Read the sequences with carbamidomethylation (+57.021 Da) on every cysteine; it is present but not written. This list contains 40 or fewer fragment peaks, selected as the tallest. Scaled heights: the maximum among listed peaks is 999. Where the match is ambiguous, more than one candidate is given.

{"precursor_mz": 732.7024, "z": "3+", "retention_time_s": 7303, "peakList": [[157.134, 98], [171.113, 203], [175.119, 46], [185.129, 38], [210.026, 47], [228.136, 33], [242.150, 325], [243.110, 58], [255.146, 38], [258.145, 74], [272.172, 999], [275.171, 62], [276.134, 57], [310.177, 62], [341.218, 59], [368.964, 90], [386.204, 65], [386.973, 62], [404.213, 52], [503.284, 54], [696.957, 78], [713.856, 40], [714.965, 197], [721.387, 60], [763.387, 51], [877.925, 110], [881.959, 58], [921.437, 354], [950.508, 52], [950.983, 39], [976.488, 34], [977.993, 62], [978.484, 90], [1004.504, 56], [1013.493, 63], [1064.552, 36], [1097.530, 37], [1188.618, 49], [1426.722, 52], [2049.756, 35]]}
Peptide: GLAISGGDVGGSKNFDAFVEQK
Confidence: 0.99
Other candidates: n/a
Precursor error: -0.2 ppm | Cleavages seen: 11 of 21 | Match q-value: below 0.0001 | Protein match: Aerobic glycerol-3-phosphate dehydrogenase (glpD, Q99UH2) | Position in protein: 409-430 | Organism: Staphylococcus aureus
Fragment annotation:
157.134 → int(LA-CO)
171.113 → b2
185.129 → int(LA)
242.150 → b3
258.145 → y2-NH3
275.171 → y2
386.204 → y3-H2O
404.213 → y3
503.284 → y4
713.856 → y13^2
721.387 → y6
763.387 → y14^2
877.925 → y17^2
921.437 → y18^2
977.993 → y19^2
1004.504 → y20-H2O^2
1013.493 → y20^2
1097.530 → y9

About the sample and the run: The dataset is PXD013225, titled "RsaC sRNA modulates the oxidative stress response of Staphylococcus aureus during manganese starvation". The biological source of the sample is Staphylococcus aureus. Conditions of this sample: material: cytoplasmic proteins; method: label-free nanoLC-MS/MS. Protease for the digest: trypsin.